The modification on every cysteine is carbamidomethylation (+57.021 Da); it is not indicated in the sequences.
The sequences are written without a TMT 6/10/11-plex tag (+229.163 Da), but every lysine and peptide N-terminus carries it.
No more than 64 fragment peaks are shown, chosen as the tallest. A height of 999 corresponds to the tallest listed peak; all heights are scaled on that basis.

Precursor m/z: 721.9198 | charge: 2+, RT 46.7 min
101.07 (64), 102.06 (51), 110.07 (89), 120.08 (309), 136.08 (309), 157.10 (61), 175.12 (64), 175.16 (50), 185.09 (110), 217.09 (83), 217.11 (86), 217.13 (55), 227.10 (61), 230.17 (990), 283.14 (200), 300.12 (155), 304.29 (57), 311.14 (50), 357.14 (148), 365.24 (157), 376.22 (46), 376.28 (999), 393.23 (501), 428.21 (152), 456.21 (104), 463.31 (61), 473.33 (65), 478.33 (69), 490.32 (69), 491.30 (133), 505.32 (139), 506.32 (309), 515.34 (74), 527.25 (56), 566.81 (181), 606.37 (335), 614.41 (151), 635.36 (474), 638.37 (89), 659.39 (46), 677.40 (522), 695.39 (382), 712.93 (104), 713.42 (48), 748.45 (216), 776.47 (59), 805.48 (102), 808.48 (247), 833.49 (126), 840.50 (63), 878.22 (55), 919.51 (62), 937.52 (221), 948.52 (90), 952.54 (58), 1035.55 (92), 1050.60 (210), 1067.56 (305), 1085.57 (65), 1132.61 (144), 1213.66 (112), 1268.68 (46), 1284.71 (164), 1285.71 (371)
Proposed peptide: YIEIGFDK (firm, 99%)
Matched intensity: 56% | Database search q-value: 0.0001 | Stretches of unproven order: none
Matched peaks: [(376.28, "y1"), (230.17, "intact tag"), (393.23, "b1"), (635.36, "b3"), (695.39, "y4"), (136.08, "imm Y"), (120.08, "imm F"), (506.32, "b2"), (1067.56, "b7"), (808.48, "y5"), (937.52, "y6"), (748.45, "b4"), (1050.60, "y7"), (365.24, "a1"), (491.30, "y2"), (805.48, "b5"), (638.37, "y3"), (478.33, "a2"), (919.51, "y6-H2O"), (952.54, "b6"), (102.06, "imm E")]

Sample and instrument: Origin (species): Rattus norvegicus. The sample: material: adenohypophysis; multiplexed conditions: negative control and GnRH (gonadorelin) treated. Proteins were proteolysed with trypsin. Acquisition: HCD on Q Exactive HF.